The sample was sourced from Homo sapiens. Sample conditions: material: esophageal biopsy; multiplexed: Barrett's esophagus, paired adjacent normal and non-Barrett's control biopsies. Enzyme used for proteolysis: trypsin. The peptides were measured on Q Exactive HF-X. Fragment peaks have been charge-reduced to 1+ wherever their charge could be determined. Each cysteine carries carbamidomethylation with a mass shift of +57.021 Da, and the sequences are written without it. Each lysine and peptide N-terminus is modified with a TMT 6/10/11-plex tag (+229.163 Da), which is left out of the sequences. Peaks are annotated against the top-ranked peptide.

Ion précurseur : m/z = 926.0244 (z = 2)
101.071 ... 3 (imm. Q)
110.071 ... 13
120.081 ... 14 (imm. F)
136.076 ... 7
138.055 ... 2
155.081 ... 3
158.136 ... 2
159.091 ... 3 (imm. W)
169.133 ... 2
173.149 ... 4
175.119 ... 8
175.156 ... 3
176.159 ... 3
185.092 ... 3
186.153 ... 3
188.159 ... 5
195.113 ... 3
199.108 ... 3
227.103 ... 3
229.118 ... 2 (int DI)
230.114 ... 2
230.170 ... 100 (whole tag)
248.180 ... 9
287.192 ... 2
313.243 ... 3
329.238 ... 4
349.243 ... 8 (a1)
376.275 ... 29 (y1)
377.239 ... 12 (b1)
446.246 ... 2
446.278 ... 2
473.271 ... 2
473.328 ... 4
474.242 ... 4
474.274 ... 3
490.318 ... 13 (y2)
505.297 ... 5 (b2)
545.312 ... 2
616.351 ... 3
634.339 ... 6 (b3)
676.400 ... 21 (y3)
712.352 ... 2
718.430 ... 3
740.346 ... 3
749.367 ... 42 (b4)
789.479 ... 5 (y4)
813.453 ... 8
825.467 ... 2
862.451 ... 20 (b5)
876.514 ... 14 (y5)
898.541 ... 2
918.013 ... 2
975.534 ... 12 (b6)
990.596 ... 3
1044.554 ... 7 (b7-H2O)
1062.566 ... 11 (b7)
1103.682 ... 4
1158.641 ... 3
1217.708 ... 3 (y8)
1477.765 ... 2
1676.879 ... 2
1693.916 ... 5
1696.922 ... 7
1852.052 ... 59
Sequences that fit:
1. FQEDIISIWNK (prob. 0.99)
Chemical formula: C81[13C]8H137N17[15N]2O23 | Matched intensity: 60% | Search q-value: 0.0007 | From protein: Eukaryotic translation initiation factor 4E type 2 (EIF4E2, O60573) | Taxon: Homo sapiens | Precursor neutral mass: 1850.034 Da